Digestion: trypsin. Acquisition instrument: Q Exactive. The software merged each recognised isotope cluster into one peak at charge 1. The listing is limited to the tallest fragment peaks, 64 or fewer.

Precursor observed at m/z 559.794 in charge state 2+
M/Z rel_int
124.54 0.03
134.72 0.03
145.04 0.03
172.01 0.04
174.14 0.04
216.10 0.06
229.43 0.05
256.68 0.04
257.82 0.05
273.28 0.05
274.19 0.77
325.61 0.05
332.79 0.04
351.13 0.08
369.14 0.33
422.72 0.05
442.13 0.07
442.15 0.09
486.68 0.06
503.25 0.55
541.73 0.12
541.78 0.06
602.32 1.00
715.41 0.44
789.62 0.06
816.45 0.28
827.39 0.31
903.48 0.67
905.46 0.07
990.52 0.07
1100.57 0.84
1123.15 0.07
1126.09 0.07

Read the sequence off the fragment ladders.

The precursor is at m/z 559.794, its charge is 2+, and its neutral mass is 1117.573 Da.

y series, C-terminal end first, starting from the mass of water plus a proton (19.018):
y2 274.19: +255.17 = possibly R + V (order not shown)
y4 503.25: +229.06 = possibly D + N (order not shown)
y5 602.32: +99.07 = V
y6 715.41: +113.09 = L/I
y7 816.45: +101.04 = T
y8 903.48: +87.03 = S
y9 990.52: +87.04 = S
From the end of the y ladder to the whole peptide (MH+): 128.06 = Q

Combined: QSSTLV<gap 229.06><gap 255.17>. These steps give only the mass of each gap. Mass does not tell L from I, so L stands for either.

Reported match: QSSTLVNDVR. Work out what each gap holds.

229.06 Da is ND, whose residues add up to 229.070.
255.17 Da is VR, whose residues add up to 255.170.
Total: 1117.573 Da calculated, 1117.573 Da from the precursor.

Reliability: high, 99%
Annotation:
| m/z | ion |
|---|---|
| 602.32 | y5+ |
| 274.19 | y2+ |
| 903.48 | y8+ |
| 503.25 | y4+ |
| 715.41 | y6+ |
| 827.39 | b8-H2O+ |
| 816.45 | y7+ |
| 990.52 | y9+ |
| 216.10 | b2+ |